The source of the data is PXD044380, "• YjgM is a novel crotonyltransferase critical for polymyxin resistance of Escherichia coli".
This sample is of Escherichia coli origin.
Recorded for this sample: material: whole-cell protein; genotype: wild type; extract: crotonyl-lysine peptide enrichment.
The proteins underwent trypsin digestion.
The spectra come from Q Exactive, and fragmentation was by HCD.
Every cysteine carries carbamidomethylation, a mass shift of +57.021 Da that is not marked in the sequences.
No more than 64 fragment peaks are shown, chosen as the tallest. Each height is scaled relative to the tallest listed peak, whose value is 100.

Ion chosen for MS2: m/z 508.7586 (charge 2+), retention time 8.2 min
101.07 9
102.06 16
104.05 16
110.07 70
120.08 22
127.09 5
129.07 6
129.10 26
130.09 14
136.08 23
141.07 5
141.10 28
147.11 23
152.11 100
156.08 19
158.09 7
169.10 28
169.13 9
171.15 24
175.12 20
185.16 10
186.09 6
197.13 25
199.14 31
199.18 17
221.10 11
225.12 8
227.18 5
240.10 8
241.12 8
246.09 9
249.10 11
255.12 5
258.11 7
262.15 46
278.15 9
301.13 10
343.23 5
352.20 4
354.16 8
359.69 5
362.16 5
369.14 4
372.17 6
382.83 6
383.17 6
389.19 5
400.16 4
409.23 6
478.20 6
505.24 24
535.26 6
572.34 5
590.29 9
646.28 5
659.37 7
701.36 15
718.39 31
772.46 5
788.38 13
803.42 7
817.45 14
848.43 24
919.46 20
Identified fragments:
175.12  y1
262.15  y2
505.24  y5
701.36  y6
848.43  y7
919.46  y8
169.10  b2
158.09  y1-NH3
141.10  a2
120.08  imm. F
Proposed peptide: PAFK(cr)GADSR [fairly high, 90%]
Formula: C45H69N13O14
Calculated mass: 1015.5087 Da
Matched intensity: 25%
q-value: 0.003
Protein match: 2-C-methyl-D-erythritol 2,4-cyclodiphosphate synthase (ispF, P62618)
Protein positions: 66-74
Order not fixed by the main ion series: G5-D7